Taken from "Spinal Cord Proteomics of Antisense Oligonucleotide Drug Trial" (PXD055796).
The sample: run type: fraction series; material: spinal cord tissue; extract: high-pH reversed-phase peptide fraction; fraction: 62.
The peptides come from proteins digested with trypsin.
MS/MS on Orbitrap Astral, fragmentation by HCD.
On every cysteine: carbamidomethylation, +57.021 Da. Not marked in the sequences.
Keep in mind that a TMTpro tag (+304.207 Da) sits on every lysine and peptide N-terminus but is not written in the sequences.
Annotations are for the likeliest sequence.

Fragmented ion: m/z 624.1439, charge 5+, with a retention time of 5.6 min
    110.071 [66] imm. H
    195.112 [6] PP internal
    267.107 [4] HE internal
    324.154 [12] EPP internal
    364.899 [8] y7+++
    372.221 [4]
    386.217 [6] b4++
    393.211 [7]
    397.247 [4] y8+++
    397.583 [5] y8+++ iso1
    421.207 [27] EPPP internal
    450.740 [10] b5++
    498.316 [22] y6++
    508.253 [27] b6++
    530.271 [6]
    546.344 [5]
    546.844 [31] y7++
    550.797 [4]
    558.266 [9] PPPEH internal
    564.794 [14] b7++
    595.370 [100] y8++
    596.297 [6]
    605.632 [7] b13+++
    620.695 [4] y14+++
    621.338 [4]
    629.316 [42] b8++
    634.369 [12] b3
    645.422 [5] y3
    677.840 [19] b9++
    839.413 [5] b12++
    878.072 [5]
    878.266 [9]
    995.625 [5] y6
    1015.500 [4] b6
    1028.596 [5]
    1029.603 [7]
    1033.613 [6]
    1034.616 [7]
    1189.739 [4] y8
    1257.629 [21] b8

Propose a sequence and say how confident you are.
#1 ELSHEDLEPPPEHIPPPPRPPK: 0.99

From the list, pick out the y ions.
y3, y6, y7, y8 and y14.

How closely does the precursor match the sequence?
The expected m/z is 624.1463, making the error -3.9 ppm.

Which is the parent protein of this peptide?
Tyrosine-protein phosphatase non-receptor type 1 (PTPN1, P18031), residues 293 to 314.

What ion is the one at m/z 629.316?
Identity of m/z 629.316: b8++ - the first 8 residues (ELSHEDLE), charge 2+.